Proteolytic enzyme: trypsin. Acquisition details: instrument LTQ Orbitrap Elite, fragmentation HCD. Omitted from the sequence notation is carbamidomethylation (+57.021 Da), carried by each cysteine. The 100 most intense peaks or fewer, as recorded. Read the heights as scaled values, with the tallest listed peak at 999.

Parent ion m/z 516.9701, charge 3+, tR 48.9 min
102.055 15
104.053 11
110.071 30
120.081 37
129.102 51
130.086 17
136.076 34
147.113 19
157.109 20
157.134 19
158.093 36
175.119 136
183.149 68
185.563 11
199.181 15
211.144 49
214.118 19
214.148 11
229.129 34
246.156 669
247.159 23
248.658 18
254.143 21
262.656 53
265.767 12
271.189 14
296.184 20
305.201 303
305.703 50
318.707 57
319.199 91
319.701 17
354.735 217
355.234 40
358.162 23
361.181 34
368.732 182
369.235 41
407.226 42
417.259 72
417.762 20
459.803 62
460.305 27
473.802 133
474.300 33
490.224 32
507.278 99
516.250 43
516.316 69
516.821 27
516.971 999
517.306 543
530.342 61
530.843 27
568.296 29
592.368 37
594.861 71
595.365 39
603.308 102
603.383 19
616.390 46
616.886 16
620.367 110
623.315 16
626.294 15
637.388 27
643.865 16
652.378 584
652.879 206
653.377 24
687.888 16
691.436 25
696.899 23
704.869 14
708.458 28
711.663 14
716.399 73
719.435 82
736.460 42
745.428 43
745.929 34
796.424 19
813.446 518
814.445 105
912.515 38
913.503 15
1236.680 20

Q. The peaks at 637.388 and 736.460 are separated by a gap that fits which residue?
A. The difference is 99.072, which corresponds to valine (V), residue mass 99.068.

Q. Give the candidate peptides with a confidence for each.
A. RRPNIVPIIEDAR
Estimated confidence: high
Other contenders: none

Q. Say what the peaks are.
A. {"516.97": "parent+++", "246.16": "y2", "652.38": "b11++", "517.31": "parent+++ M+1", "813.45": "y7", "652.88": "b11++ M+1", "368.73": "b6++", "175.12": "y1", "473.80": "b8++", "620.37": "b5-NH3", "814.45": "y7 M+1", "603.31": "y5", "507.28": "b4-NH3", "319.20": "b5++", "719.44": "b6-NH3", "716.40": "y6", "417.26": "b7++", "594.86": "b10++", "183.15": "PI-CO internal", "530.34": "b9++", "262.66": "b4++", "211.14": "PI internal", "407.23": "y7++", "736.46": "b6", "369.24": "b6++ M+1", "595.37": "b10++ M+1", "912.52": "y8", "158.09": "y1-NH3", "229.13": "y2-NH3", "361.18": "y3", "474.30": "b8++ M+1", "490.22": "y4", "568.30": "PIIED internal", "708.46": "a6", "530.84": "b9++ M+1", "637.39": "b5", "653.38": "b11++ M+2", "696.90": "y12++", "358.16": "IED internal", "247.16": "y2 M+1", "254.14": "b4-NH3++", "417.76": "b7++ M+1", "157.11": "b2++", "1236.68": "y11", "296.18": "b2-NH3", "796.42": "y7-NH3", "319.70": "b5++ M+1", "643.87": "b11-NH3++", "687.89": "b12++", "102.06": "Imm-E"}

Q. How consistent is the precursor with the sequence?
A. Referenced to the computed m/z of 516.9705, the error is -0.7 ppm.

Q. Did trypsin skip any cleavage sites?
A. 1 altogether: after R1.

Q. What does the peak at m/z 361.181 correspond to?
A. The peak at m/z 361.181 is the ion y3, which here means the last 3 residues (DAR), charge 1+.

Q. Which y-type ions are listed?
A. y1, y2, y3, y4, y5, y6, y7, y8, y11 and y12.